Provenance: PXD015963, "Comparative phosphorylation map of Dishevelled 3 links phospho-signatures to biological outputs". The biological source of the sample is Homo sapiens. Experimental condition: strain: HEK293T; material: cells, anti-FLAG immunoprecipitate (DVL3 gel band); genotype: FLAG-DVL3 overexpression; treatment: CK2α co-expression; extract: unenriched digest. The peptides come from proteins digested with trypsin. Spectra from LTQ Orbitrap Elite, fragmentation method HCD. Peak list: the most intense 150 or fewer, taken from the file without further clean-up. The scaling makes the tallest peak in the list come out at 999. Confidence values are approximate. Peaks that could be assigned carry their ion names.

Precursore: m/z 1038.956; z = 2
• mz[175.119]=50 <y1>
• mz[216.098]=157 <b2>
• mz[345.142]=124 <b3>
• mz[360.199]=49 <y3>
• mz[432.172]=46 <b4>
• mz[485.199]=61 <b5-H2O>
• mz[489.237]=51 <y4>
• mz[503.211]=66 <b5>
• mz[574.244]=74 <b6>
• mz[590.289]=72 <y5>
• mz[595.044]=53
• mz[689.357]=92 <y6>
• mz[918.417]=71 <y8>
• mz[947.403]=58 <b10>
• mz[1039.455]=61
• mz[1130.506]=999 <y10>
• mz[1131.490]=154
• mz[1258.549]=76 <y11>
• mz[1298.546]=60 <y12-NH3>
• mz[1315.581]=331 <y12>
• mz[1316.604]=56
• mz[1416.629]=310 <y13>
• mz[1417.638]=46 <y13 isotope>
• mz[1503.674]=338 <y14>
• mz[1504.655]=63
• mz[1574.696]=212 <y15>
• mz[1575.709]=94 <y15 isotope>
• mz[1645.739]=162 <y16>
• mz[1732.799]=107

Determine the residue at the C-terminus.
R, arginine.

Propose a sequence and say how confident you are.
  TNESAASTGQPDNDVTEGQR (confidence 0.99)

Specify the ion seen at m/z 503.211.
The peak at m/z 503.211 is the ion b5, which here means the first 5 residues (TNESA), charge 1+.

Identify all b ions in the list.
b2, b3, b4, b5, b6 and b10.